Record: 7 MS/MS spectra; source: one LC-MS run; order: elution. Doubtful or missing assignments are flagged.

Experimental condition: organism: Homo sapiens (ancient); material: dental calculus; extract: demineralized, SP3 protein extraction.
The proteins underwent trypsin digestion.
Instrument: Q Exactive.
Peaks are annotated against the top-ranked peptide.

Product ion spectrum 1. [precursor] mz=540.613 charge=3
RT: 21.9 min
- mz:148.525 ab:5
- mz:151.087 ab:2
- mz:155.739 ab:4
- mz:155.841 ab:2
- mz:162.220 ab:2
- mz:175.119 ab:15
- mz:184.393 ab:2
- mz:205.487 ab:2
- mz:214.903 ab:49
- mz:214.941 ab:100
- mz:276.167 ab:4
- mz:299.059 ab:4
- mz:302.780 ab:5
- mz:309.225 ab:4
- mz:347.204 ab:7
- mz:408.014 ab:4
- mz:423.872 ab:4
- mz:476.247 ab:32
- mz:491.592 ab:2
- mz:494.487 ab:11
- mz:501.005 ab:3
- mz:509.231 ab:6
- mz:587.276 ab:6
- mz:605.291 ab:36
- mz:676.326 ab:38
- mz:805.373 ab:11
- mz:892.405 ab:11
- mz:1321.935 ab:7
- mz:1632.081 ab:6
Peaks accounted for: y1 175.119, y2 276.167, y3 347.204, y4 476.247, y5-H2O 587.276, y5 605.291, y6 676.326, y7 805.373, y8 892.405
Possible peptides: {"TKKQELSEAEQ[+0.9840]ATR": "99%"}

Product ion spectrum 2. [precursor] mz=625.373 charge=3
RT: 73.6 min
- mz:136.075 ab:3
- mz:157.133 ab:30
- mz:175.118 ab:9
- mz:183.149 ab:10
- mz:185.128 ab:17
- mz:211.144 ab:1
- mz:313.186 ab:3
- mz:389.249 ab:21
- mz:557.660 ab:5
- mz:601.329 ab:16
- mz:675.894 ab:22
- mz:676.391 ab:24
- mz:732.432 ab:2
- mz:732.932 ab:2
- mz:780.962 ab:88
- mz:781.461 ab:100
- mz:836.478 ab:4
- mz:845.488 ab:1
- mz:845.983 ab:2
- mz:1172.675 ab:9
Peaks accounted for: a2 157.133, y1 175.118, internal PL-CO 183.149, b2 185.128, internal PL 211.144, b3 313.186, y3 389.249, y5 601.329, y12^2 675.894, y12^2+i 676.391, y13^2 732.432, y13^2+i 732.932, y14^2 780.962, y14^2+i 781.461, y15-NH3^2 836.478
Possible peptides: {"ALQPLPGRVQIVPDLTR with an M+1 precursor": "90%"}

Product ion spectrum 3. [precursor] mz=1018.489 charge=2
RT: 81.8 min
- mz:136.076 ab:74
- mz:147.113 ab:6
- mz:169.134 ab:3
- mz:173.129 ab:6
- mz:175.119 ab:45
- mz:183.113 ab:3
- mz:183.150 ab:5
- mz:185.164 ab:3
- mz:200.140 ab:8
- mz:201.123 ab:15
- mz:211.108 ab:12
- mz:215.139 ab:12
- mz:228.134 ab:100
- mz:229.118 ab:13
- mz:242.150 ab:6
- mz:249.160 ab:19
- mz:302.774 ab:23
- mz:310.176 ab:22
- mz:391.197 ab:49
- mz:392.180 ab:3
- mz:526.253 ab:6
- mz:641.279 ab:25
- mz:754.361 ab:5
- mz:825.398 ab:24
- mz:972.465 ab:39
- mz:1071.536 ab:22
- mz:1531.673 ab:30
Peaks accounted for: imm Y 136.076, y1 147.113, internal TV-CO 173.129, internal TV-H2O 183.113, a2 200.140, internal TV 201.123, b2-NH3 211.108, b2 228.134, internal LD 229.118, y2 310.176, b3 391.197, internal YLD 392.180, y4 526.253, y5 641.279, y6 754.361, y7 825.398, y8 972.465, y9 1071.536, y13 1531.673
Possible peptides: {"INYLDEDTVFALDTDYK with an M+1 precursor": "99%"}

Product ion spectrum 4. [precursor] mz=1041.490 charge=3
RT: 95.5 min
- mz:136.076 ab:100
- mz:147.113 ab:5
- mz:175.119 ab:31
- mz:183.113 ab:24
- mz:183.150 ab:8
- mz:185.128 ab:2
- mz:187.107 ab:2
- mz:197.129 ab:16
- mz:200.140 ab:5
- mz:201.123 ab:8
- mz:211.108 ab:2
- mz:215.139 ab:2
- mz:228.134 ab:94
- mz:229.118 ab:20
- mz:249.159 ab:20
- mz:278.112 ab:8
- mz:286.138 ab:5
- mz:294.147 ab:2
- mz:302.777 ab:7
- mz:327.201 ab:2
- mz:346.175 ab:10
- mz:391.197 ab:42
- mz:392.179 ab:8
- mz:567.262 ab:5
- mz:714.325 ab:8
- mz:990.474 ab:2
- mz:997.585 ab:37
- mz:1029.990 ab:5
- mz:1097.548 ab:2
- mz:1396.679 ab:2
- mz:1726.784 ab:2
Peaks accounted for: imm Y 136.076, y1 147.113, internal TV-H2O 183.113, internal AL 185.128, a2 200.140, internal TV 201.123, b2-NH3 211.108, b2 228.134, internal LD 229.118, internal NY 278.112, y2 294.147, b3 391.197, internal YLD 392.179, y4 567.262, y5 714.325, y7 990.474
Possible peptides: {"INYLDEDTVFALDTDYKN[+0.9840]YLFLC[+57.0215]M[+15.9949]K with an M+1 precursor": "70%", "INYLDEDTVFALDTDYKNYLFLC[+57.0215]M[+15.9949]K with an M+2 precursor": "20%"}
Deamidation and a 13C precursor both add about 1 Da.

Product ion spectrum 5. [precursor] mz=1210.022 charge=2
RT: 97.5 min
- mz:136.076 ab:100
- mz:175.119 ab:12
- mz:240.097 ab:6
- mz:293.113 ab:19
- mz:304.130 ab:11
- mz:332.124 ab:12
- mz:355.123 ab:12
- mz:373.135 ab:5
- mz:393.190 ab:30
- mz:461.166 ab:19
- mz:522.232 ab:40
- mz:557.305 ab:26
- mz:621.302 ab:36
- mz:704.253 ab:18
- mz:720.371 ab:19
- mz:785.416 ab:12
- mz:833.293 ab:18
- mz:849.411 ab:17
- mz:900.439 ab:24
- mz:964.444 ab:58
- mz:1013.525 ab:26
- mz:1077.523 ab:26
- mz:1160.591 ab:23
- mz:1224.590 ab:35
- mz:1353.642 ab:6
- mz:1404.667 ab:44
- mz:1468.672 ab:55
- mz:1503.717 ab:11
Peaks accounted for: imm Y 136.076, y1 175.119, internal YE 293.113, b3-H2O 332.124, internal EQD-H2O 355.123, internal EQD 373.135, y3 393.190, b4-H2O 461.166, y4 522.232, y5 621.302, b6-H2O 704.253, y6 720.371, b7-H2O 833.293, y7 849.411, y8 964.444, y9 1077.523, y10 1224.590, y11 1353.642, y12 1468.672
Possible peptides: {"EGYEQDEVDEFLDEVVESMR with an M+1 precursor": "99%"}

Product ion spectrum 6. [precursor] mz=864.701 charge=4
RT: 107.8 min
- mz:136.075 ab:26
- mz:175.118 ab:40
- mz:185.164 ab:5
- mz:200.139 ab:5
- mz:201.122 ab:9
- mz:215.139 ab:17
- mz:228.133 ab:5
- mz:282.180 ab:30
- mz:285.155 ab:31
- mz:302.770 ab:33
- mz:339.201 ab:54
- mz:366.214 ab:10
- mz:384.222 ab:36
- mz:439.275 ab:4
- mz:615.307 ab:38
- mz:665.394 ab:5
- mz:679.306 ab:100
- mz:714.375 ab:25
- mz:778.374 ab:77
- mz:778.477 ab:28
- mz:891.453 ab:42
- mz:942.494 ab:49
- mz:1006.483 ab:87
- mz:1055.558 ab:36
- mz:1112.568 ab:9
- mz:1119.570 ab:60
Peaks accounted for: y1 175.118, a2 200.139, b2 228.133, internal PAL 282.180, b3 285.155, b4-H2O 366.214, b4 384.222, y5-CH4SO 615.307, b7 665.394, y5 679.306, y6-CH4SO 714.375, y6 778.374, b8 778.477, y7 891.453
Possible peptides: {"QVGVPALLVALN[+0.9840]KADMVDDEELLELVEM[+15.9949]EVR with an M+1 precursor": "60%", "QVGVPALLVALNKADMVDDEELLELVEM[+15.9949]EVR with an M+2 precursor": "30%"}
Deamidation and a 13C precursor both add about 1 Da.

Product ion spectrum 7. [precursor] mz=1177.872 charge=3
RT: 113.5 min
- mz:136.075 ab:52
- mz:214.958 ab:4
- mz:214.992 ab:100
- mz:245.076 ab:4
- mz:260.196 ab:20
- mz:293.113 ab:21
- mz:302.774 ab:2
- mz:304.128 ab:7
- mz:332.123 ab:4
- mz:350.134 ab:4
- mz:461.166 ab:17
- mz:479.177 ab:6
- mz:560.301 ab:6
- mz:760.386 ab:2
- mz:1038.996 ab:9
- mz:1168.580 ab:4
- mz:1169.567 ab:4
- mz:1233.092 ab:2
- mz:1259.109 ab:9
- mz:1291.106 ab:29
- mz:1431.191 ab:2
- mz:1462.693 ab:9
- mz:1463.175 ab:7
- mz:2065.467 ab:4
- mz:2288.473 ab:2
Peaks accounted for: imm Y 136.075, y2 260.196, b3-H2O 332.123, b3 350.134, b4-H2O 461.166, b4 479.177, y5 560.301, y7 760.386, y20^2 1168.580, y21^2 1233.092
Possible peptides: {"EGYEQDEVDEFLDEVVESMRQLEAENADLK with an M+2 precursor": "60%"}